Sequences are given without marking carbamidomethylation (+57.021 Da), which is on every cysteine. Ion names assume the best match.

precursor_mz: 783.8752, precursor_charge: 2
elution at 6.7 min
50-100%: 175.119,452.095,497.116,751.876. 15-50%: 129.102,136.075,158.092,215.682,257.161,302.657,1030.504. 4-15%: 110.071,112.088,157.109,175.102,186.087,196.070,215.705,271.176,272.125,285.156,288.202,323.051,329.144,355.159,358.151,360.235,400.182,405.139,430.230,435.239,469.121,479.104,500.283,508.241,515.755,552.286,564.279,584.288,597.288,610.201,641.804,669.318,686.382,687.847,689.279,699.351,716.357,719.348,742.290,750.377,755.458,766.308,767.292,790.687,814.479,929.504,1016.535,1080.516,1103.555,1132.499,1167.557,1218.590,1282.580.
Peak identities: 175.119 = y1; 435.239 = y3; 564.279 = y4; 750.377 = y6; 1080.516 = y9; 1167.557 = y10; 584.288 = y10++; 1282.580 = y11; 641.804 = y11++; 186.087 = b3; 285.156 = b4; 400.182 = b5; 689.279 = b8; 1132.499 = b12; 157.109 = y1-H2O; 500.283 = y4-CH4SO; 686.382 = y6-CH4SO; 814.479 = y7-CH4SO; 929.504 = y8-CH4SO; 1016.535 = y9-CH4SO; 552.286 = y10-CH4SO++; 1218.590 = y11-CH4SO; 158.092 = a3; 257.161 = a4; 751.876 = precursor-CH4SO++; 272.125 = internal GVD; 329.144 = internal GGVD; 430.230 = internal DKSV; 112.088 = immonium R-NH3
Best candidate: AGGVDSSDKSVEIM(+15.99)R
How sure: confident
Modifications: oxidation on M14 | Chemical formula: C62H107N19O26S | Precursor mass error: +0.2 ppm | Matched intensity: 45% | Bond coverage: 9 of 14 | From protein: Ferredoxin-thioredoxin reductase catalytic chain, chloroplastic (LOC100829821, I1HVX5) | Residues: 34-48 | Neutral mass: 1565.736 Da | Residues whose order the peaks leave open: A1-G3, S7-D8, S10-V11, I13-M14

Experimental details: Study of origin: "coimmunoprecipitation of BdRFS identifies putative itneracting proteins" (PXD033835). Species of origin: Brachypodium distachyon. Sample conditions: material: leaf; health: healthy; extract: co-immunoprecipitation eluate, in-gel trypsin digest. Enzyme: trypsin. Spectra from Q Exactive HF, fragmentation method HCD.